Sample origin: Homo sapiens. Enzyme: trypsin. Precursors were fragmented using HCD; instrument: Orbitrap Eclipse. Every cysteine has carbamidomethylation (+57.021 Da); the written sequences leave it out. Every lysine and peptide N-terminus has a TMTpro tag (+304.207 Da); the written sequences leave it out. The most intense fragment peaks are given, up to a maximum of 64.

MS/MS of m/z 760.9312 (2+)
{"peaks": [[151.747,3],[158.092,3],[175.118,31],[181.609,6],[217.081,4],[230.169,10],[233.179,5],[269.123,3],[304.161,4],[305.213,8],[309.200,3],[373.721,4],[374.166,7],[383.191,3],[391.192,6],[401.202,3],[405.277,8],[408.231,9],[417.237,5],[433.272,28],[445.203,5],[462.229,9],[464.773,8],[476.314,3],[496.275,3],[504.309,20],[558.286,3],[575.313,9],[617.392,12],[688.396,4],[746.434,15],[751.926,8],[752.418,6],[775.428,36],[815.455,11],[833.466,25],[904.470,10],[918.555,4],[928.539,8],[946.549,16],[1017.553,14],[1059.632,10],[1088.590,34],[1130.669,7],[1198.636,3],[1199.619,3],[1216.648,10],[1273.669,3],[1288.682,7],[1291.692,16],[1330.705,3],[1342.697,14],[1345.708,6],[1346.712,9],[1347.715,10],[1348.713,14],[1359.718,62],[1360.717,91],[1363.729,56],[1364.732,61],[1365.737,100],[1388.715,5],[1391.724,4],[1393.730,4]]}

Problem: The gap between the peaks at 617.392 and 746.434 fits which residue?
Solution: Subtraction gives 129.042, which matches the residue mass of glutamate (E) (129.043).

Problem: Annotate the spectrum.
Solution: {"158.092": "y1-NH3+", "175.118": "y1+", "304.161": "y2+", "305.213": "cleaved tag", "374.166": "y3-NH3+", "391.192": "y3+", "401.202": "internal ALES", "405.277": "a1+", "433.272": "b1+", "445.203": "y4-NH3+", "462.229": "y4+", "476.314": "a2+", "504.309": "b2+", "558.286": "y5-NH3+", "575.313": "y5+", "617.392": "b3+", "688.396": "y6+", "746.434": "b4+", "751.926": "p-H2O++", "752.418": "p-NH3++", "775.428": "y7+", "815.455": "b5-H2O+", "833.466": "b5+", "904.470": "y8+", "918.555": "a6+", "928.539": "b6-H2O+", "946.549": "b6+", "1017.553": "y9+", "1059.632": "b7+", "1088.590": "y10+", "1130.669": "b8+"}

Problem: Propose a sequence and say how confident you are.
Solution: QALESILASER - confident